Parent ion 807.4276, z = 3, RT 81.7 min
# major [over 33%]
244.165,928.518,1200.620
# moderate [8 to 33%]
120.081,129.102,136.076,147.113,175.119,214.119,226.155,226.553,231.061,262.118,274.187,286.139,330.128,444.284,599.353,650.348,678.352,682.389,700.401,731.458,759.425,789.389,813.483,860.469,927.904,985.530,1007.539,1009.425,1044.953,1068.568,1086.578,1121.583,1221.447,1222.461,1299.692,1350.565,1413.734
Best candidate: RIESITLDGTNVNFTSDISIPK (prob. 0.99)
Elemental formula: C105H174N28O37 | Error: +0.6 ppm | Matched intensity: 70% | Bonds covered: 14 of 21 | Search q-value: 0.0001 | Residues the ladder does not order: R1-I5, S16-I18, S19-I20
Interpreted peaks: y1+ at 147.113 | y2+ at 244.165 | y4+ at 444.284 | y7+ at 759.425 | y8+ at 860.469 | y9+ at 1007.539 | y10+ at 1121.583 | b5+ at 599.353 | b6+ at 700.401 | b7+ at 813.483 | b8+ at 928.518 | b9+ at 985.530 | b10+ at 1086.578 | b11+ at 1200.620 | b12+ at 1299.692 | b12++ at 650.348 | b13+ at 1413.734 | y1-H2O+ at 129.102 | y2-H2O+ at 226.155 | b6-H2O+ at 682.389 | b10-H2O+ at 1068.568 | int NV at 214.119 | int NF at 262.118 | int LDG at 286.139 | imm. F at 120.081

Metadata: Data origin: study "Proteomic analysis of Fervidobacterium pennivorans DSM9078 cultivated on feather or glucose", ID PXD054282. The sample originates from Fervidobacterium pennivorans DSM 9078. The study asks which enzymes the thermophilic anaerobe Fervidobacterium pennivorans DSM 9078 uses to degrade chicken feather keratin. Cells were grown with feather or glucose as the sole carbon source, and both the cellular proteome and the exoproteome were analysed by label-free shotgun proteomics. Recorded for this sample: strain: DSM 9078; genome: CP003260. The digest was prepared with trypsin. Instrument = Orbitrap Exploris 480.